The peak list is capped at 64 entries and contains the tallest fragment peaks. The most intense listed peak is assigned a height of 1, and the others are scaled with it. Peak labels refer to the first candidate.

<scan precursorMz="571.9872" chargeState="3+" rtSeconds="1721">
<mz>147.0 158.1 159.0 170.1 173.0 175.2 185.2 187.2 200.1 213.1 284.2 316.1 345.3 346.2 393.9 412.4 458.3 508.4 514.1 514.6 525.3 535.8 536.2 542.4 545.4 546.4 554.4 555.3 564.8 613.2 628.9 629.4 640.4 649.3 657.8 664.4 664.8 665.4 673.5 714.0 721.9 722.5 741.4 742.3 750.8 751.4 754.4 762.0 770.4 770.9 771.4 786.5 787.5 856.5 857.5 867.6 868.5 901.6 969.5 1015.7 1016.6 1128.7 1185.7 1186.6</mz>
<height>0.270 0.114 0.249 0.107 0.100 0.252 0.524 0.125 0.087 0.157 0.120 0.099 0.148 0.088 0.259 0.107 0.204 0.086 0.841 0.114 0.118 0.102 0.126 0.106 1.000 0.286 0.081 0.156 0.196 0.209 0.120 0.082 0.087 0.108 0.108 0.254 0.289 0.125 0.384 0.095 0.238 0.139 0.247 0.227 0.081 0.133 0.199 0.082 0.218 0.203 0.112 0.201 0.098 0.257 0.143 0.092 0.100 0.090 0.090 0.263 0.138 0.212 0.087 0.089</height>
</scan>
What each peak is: y5 (545.4), y14+++ or b15+++ (514.1), y6 (673.5), y5 isotope (546.4), y9 (1015.7), y7++ (393.9), y12++ (664.4), y1 or b2 (175.2), y13++ (721.9), b15++ or y14++ (770.4), y10 (1128.7), b5 or y4 (458.3), y7 (786.5), y10++ (564.8), y3 (345.3), y9 isotope (1016.6), y11++ or b12++ (628.9), y1-NH3 or b2-NH3 (158.1), y7 isotope (787.5), y8 (901.6)
Call: SSPDAKLNDLKSLLGR
ID confidence: high
Could also be: none
Calculated mass: 1712.9421 Da; Share of listed intensity explained: 47%; Cleavages seen: 9 of 15; Measured neutral mass: 1712.940 Da; Residues the ladder does not order: S1-P3, A5-K6, S12-L13, L14-R16

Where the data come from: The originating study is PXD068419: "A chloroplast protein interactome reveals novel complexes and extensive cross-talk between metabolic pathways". The sample material stems from Chlamydomonas reinhardtii. Recorded for this sample: material: cells; genotype: expressing Venus-3xFLAG-tagged chloroplast protein; treatment: anti-FLAG affinity purification; medium: TP medium, air bubbling, 150 umol photons m-2 s-1 light; extract: FLAG pull-down eluate, in-gel tryptic digest. Digest: trypsin. Acquired on Orbitrap Fusion Lumos. MS2 resolution: low (0.5 m/z tolerance).